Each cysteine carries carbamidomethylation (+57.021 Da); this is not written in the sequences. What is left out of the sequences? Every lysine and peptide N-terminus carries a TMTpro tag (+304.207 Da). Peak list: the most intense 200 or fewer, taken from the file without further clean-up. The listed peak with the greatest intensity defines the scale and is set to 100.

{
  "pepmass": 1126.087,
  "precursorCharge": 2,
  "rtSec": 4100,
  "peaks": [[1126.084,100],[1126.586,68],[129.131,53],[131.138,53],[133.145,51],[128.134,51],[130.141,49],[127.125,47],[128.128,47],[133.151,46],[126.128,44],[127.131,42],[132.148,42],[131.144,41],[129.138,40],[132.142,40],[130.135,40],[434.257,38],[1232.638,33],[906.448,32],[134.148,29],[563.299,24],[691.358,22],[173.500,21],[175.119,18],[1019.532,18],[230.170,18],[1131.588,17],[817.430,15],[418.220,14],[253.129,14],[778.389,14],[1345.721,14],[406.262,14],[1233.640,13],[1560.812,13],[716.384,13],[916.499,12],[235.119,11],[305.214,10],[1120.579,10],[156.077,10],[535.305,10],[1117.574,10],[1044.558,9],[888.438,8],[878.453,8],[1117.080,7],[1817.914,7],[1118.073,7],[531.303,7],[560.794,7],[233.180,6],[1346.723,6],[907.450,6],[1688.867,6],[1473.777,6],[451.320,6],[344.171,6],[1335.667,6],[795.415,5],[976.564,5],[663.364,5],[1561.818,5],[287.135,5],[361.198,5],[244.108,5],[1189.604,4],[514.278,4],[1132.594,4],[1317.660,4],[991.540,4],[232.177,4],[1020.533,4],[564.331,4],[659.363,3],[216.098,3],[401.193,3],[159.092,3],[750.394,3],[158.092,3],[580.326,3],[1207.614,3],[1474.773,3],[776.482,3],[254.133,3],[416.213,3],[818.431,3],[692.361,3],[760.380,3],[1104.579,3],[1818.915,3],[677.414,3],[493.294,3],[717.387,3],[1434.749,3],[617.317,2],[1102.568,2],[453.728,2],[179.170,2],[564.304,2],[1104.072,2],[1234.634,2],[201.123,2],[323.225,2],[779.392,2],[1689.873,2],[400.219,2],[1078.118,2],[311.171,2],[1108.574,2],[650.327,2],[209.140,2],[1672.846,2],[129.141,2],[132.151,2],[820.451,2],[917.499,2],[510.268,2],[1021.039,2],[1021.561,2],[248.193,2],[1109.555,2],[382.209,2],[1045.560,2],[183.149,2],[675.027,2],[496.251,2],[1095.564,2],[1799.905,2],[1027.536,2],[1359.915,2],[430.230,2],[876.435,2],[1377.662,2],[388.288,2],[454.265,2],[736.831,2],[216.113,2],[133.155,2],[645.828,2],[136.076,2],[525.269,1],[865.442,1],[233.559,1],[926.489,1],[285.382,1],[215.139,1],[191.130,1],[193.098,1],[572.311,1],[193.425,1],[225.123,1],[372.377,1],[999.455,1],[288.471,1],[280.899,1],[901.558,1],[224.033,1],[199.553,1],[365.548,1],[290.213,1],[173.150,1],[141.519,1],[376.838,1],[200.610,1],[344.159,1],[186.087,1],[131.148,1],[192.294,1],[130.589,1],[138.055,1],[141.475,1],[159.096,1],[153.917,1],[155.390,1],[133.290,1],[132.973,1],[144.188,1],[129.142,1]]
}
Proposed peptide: EEQSQITSQVTGQIGWR (prob. 0.99)
PTMs: only the fixed ones
Backbone bonds with an ion: 16 of 16
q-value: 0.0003
Protein match: AP-2 complex subunit mu (Ap2m1, P84092)
Residues: 146-162
Species: Rattus norvegicus
Neutral mass: 2250.159 Da
Order taken from the database: none
What each peak is: reporter 126.128, reporter 127.125, reporter 127.131, reporter 128.128, reporter 128.134, reporter 129.131, reporter 129.138, reporter 129.141, reporter 129.142, reporter 130.135, reporter 130.141, reporter 131.138, reporter 131.144, reporter 131.148, reporter 132.142, reporter 132.148, reporter 132.151, reporter 133.145, reporter 133.151, reporter 133.155, reporter 134.148, y1-NH3 158.092, Imm-W 159.092, y1 175.119, internal-GQ 186.087, internal-VT 201.123, internal-IT 215.139, internal-QS 216.098, internal-GW-CO 216.113, internal-GW 244.108, internal-TGQ 287.135, cleaved tag 305.214, internal-QSQ 344.159, y2-NH3 344.171, y2 361.198, internal-TGQI 400.219, y3-NH3 401.193, a1 406.262, internal-TSQV 416.213, y3 418.220, internal-SQIT 430.230, b1 434.257, y4-NH3 514.278, y4 531.303, a2 535.305, b2 563.299, b2 13C 564.304, y5 659.363, a3 663.364, b3 691.358, b3 13C 692.361, y6 716.384, y6 13C 717.387, a4 750.394, b4-H2O 760.380, b4 778.389, b4 13C 779.392, y7 817.430, y7 13C 818.431, a5 878.453, b5-H2O 888.438, b5 906.448, b5 13C 907.450, y8 916.499, y8 13C 917.499, a6 991.540, b6 1019.532, b6 13C 1020.533, y9-NH3 1027.536, y9 1044.558, y9 13C 1045.560, b7-H2O 1102.568, precursor-H2O²⁺ 1117.080, precursor-H2O²⁺ 13C 1117.574, precursor-H2O²⁺ 13C2 1118.073, b7 1120.579, precursor²⁺ 1126.084, precursor²⁺ 13C 1126.586, y10 1131.588, y10 13C 1132.594, b8-H2O 1189.604, b8 1207.614, y11 1232.638, y11 13C 1233.640, y11 13C2 1234.634, b9-H2O 1317.660, b9 1335.667, y12 1345.721, y12 13C 1346.723, b10 1434.749, y13 1473.777, y13 13C 1474.773, y14 1560.812, y14 13C 1561.818, y15 1688.867, y15 13C 1689.873, y16-H2O 1799.905, y16 1817.914, y16 13C 1818.915

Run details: The analysed material came from Rattus norvegicus. Experimental condition: material: whole brain. Digestion enzyme: trypsin. The peptide ions were fragmented by HCD; the mass spectrometer was Orbitrap Fusion.